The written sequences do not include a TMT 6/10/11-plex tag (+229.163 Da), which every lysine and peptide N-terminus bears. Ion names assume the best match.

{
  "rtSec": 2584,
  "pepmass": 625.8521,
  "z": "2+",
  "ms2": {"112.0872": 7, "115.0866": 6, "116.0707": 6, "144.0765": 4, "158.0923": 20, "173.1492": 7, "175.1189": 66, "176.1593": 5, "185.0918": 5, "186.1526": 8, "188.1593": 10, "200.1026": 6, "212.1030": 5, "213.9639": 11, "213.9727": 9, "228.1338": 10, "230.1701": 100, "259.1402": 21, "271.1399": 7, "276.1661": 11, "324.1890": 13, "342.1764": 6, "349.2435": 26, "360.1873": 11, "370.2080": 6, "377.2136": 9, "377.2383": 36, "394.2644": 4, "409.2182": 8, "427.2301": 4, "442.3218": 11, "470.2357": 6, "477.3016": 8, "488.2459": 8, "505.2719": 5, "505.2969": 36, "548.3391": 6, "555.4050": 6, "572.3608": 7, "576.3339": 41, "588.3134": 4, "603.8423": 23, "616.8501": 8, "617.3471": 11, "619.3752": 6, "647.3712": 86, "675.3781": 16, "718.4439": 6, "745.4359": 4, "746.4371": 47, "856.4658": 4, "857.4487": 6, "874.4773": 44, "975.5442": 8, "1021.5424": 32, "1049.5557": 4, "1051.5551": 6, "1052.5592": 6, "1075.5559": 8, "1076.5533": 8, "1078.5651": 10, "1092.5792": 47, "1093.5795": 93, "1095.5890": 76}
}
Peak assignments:
* 112.0872 = Imm-R-NH3
* 158.0923 = y1-NH3
* 175.1189 = y1
* 200.1026 = QA internal
* 228.1338 = VQ internal
* 230.1701 = intact tag
* 259.1402 = y2-NH3
* 271.1399 = QAA internal
* 276.1661 = y2
* 349.2435 = a1
* 360.1873 = y3-NH3
* 370.2080 = QAAV internal
* 377.2136 = y3
* 377.2383 = b1
* 477.3016 = a2
* 488.2459 = y4-NH3
* 505.2719 = y4
* 505.2969 = b2
* 548.3391 = a3
* 576.3339 = b3
* 616.8501 = parent-H2O^2+
* 617.3471 = parent-NH3^2+
* 619.3752 = a4
* 647.3712 = b4
* 675.3781 = y6
* 718.4439 = a5
* 746.4371 = b5
* 856.4658 = y8-H2O
* 857.4487 = y8-NH3
* 874.4773 = y8
* 975.5442 = b7
Proposed peptides: {"FQAAVQTTR": 0.99}
Mods: only the fixed ones
Molecular formula: C52[13C]4H92N15[15N]O16
Mass error: -6.8 ppm
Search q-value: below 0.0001
Organism: Equus caballus
Neutral mass: 1249.690 Da
Stretches of unproven order: none

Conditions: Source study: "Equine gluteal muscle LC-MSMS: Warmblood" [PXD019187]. The sample was prepared from Equus caballus. Recorded for this sample: strain: Warmblood; material: gluteus medius muscle; mixed groups: myofibrillar myopathy and control horses in one TMT10 set; extract: RIPA buffer protein extract, tryptic peptides. The proteins underwent trypsin digestion. The data come from Q Exactive HF.